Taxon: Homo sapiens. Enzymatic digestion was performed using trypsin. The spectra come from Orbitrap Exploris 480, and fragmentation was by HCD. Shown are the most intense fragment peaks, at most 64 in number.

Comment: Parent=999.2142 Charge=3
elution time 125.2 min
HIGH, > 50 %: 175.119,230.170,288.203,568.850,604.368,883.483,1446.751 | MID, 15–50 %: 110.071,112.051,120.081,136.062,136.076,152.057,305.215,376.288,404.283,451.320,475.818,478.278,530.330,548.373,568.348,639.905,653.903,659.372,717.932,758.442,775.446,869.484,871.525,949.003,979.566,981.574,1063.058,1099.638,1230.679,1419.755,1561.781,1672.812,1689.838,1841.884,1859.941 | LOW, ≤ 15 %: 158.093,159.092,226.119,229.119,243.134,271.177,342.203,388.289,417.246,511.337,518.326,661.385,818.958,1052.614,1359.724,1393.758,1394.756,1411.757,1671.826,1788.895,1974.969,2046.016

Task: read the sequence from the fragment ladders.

The precursor ion (m/z 999.2142, charge 3+) has a neutral mass of 2994.621 Da.

y series, C-terminal end first, starting from the mass of water plus a proton (19.018):
y1 175.119: +156.101 = R
y2 288.203: +113.084 = L/I
y3 417.246: +129.043 = E
y4 530.330: +113.084 = L/I
y5 659.372: +129.042 = E
y6 758.442: +99.070 = V
y7 871.525: +113.083 = L/I
y9 1099.638: +228.113 = a gap that may be D + L/I, or E + V, or M + P (this step gives no order)
y10 1230.679: +131.041 = M
y11 1359.724: +129.045 = E
y12 1446.751: +87.027 = S
y13 1561.781: +115.030 = D
y14 1689.838: +128.057 = Q
y15 1788.895: +99.057 = V
y16 1859.941: +71.046 = A
y17 1974.969: +115.028 = D
y18 2046.016: +71.047 = A
The last y ion falls 949.61 short of MH+, which corresponds to a gap (residues unknown)

Start at 1.007 (a proton) and follow the b series from the N-terminus:
b1 404.283: +403.276 = V with the terminal +304.21
b2 518.326: +114.043 = N

b 518.326 plus y 2046.016 differs from the neutral mass plus two protons by 432.29 = K(+304.21)

Result: [TMTpro]-VNK[TMTpro]ADAVQDSEM(228.113 Da)LVELELR, incomplete where a mass is shown. Any L could be I.

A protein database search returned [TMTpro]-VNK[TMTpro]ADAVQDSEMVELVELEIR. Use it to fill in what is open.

228.113: VE, 228.111 by calculation
Whole peptide: calculated 2994.619 Da, measured 2994.621.

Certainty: 0.99
Explained peaks:
568.850: b5++
288.203: y2
175.119: y1
1446.751: y12
604.368: b6++
883.483: b11++
404.283: b1
775.446: b9++
530.330: y4
1099.638: y9
305.215: cleaved tag
653.903: b7++
871.525: y7
1859.941: y16
1230.679: y10
949.003: b12++
1561.781: y13
659.372: y5
758.442: y6
1689.838: y14
1063.058: b14++
717.932: b8++
376.288: a1
1672.812: y14-NH3
475.818: b3++
518.326: b2
243.134: int EL
818.958: b10++
1359.724: y11
342.203: int VEL
511.337: b4++
1788.895: y15
271.177: y2-NH3
158.093: y1-NH3
417.246: y3
2046.016: y18
229.119: int VE
1671.826: y14-H2O
1974.969: y17